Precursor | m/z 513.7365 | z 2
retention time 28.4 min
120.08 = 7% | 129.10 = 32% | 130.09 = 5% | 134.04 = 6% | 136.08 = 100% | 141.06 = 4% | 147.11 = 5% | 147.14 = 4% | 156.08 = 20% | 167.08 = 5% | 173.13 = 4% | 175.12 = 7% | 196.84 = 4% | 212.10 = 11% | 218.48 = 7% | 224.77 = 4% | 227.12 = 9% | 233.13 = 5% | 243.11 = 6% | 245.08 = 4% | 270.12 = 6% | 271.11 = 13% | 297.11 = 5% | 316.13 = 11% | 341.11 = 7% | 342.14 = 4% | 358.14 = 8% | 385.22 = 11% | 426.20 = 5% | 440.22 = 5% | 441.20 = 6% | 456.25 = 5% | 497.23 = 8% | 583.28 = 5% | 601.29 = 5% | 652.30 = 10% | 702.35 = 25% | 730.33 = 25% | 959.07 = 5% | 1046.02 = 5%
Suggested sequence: NPYPNVDAH (near certain)
Modifications: none
Theoretical neutral mass: 1025.4567 Da
Share of listed intensity explained: 42%
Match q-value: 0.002
Measured neutral mass: 1025.458 Da
Order taken from the database: N1-P2, P4-N5
Peaks accounted for: {"136.08": "Y immonium", "156.08": "y1", "212.10": "b2", "227.12": "y2", "342.14": "y3", "358.14": "b3-NH3", "426.20": "internal-PNVD", "441.20": "y4", "497.23": "internal-PNVDA", "652.30": "y6"}

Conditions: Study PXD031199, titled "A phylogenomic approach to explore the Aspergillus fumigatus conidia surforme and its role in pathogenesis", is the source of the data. Sample conditions: material: conidial surface peptides (trypsin shaving); medium: potato dextrose agar. The proteins underwent trypsin digestion. The instrument was Q Exactive HF.